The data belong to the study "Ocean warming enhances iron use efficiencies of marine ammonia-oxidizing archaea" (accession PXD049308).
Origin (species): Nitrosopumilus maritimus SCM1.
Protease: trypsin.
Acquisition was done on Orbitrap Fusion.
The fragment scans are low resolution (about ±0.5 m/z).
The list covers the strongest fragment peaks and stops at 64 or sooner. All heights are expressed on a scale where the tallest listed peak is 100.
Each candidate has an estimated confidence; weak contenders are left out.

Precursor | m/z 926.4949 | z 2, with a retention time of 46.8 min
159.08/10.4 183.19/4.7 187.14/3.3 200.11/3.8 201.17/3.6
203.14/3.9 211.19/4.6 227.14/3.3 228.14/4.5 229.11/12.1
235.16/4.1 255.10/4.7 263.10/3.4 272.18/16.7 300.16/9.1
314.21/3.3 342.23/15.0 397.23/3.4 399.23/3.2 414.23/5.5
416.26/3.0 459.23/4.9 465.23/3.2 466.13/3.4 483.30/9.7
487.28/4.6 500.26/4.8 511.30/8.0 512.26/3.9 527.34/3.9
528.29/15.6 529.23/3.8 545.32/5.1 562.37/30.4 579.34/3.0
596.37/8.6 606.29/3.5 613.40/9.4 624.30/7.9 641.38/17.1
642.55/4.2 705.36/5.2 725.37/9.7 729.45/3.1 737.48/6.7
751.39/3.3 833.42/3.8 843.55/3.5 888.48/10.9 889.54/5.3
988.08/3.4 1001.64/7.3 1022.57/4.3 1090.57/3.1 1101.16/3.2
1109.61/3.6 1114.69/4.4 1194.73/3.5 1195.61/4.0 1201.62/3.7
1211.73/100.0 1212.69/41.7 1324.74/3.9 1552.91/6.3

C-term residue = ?
Residue: lysine (K).

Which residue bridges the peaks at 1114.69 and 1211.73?
The gap comes to 97.04. The residue that fits is proline (P), residue mass 97.05.

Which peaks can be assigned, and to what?
y4	465.23
y5 +P	562.37
y6 +Y	725.37
y7 +Y	888.48
y8 +I	1001.64
y9 +I	1114.69
y10 +P	1211.73
y10++	606.29
y11 +I	1324.74
y13 +NN	1552.91
b2 +WI	300.16
b3 +N	414.23
b4 +N	528.29
b5 +I	641.38
y5-NH3	545.32
y10-NH3	1194.73
b3-NH3	397.23
b4-NH3	511.30
b5-NH3	624.30
b9-H2O	1109.61
a2	272.18
a4	500.26
a5	613.40
b4 13C	529.23
b5 13C	642.55
y7 13C	889.54
y10 13C	1212.69

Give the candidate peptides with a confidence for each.
WINNIPIIYYPNGFK, 0.99

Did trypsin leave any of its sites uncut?
Count: 0.

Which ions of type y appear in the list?
y4, y5, y6, y7, y8, y9, y10, y11 and y13.

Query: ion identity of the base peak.
The m/z 1211.73 peak is y10, meaning the last 10 residues (PIIYYPNGFK), charge 1+.